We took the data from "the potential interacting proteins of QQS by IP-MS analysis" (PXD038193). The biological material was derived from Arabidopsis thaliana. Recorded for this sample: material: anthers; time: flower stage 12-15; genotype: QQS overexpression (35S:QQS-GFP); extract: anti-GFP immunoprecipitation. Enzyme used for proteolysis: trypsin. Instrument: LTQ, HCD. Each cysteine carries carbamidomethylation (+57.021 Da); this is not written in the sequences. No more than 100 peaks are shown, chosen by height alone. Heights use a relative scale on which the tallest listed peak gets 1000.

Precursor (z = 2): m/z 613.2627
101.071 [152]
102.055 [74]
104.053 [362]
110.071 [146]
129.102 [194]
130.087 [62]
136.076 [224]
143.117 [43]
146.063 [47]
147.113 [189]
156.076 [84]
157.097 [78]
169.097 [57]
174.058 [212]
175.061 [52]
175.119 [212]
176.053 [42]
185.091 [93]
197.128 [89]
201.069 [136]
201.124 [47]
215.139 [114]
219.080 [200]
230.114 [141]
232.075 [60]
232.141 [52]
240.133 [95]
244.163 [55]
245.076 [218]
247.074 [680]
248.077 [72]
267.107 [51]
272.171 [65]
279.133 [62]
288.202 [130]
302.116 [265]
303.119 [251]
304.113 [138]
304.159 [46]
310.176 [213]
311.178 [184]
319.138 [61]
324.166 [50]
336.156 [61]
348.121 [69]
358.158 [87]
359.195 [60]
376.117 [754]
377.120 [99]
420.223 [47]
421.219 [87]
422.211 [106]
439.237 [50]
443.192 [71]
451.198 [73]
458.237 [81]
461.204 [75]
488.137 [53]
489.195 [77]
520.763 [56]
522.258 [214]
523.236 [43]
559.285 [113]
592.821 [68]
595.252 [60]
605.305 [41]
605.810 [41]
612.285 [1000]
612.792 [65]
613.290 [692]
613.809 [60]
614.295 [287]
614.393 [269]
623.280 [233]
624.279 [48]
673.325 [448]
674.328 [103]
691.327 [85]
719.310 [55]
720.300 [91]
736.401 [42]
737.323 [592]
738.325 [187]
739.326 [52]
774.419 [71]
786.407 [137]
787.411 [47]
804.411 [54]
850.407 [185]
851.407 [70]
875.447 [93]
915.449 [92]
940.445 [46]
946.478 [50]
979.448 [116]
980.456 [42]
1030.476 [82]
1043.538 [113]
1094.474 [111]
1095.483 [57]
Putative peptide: MDEINTAM[Oxidation]ER (0.99)
PTMs: oxidation on M8
Precursor mass error: -0.5 ppm
Intensity explained: 42%
Bonds covered: 8 of 9
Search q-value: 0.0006
Neutral mass: 1224.511 Da
Annotation: 102.055 is immonium E; 104.053 is immonium M; 175.119 is y1; 219.080 is a2; 247.074 is b2; 248.077 is b2 isotope; 304.159 is y2; 348.121 is a3; 358.158 is internal-DEI; 376.117 is b3; 377.120 is b3 isotope; 451.198 is y3; 458.237 is y4-CH4SO; 461.204 is a4; 489.195 is b4; 559.285 is y5-CH4SO; 623.280 is y5; 624.279 is y5 isotope; 673.325 is y6-CH4SO; 674.328 is y6-CH4SO isotope; 719.310 is y6-H2O; 720.300 is y6-NH3; 737.323 is y6; 738.325 is y6 isotope; 739.326 is y6 2nd isotope; 786.407 is y7-CH4SO; 787.411 is y7-CH4SO isotope; 850.407 is y7; 851.407 is y7 isotope; 915.449 is y8-CH4SO; 979.448 is y8; 980.456 is y8 isotope; 1030.476 is y9-CH4SO; 1094.474 is y9; 1095.483 is y9 isotope